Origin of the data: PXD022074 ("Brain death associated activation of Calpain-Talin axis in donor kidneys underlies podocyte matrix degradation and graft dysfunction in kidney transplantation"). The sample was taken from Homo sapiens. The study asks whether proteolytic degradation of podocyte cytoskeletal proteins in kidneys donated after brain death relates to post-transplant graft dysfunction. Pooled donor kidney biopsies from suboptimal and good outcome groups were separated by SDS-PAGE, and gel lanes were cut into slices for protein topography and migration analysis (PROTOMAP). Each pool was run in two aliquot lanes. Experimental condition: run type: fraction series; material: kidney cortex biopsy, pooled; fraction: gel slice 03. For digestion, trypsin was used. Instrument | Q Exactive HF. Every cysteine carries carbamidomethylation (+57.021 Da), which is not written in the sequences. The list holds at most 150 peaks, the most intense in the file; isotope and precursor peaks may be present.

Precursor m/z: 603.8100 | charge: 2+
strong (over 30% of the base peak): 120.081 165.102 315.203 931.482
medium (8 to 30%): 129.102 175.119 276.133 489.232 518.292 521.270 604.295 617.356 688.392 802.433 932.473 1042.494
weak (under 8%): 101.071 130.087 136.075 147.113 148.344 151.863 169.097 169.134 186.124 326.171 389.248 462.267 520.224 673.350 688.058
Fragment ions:
y1 175.119
y3 389.248
y4 518.292
y5 617.356
y6 688.392
y7 802.433
y8 931.482
b2 276.133
y9-NH3 1042.494
y9-H2O++ 521.270
Imm-Q 101.071
Imm-F 120.081
Sequences that fit:
1. FQENAVEITR	99%
Elemental formula: C52H83N15O18
Calculated monoisotopic mass: 1205.6041 Da
Precursor mass error: +1.2 ppm
Intensity explained: 57%
Backbone bonds with an ion: 7 of 9
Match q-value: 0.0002
Source protein: Laminin subunit alpha-1 (LAMA1, P25391)
Residues: 1979-1988
Measured neutral mass: 1205.605 Da
Order not fixed by the main ion series: F1-Q2, I8-T9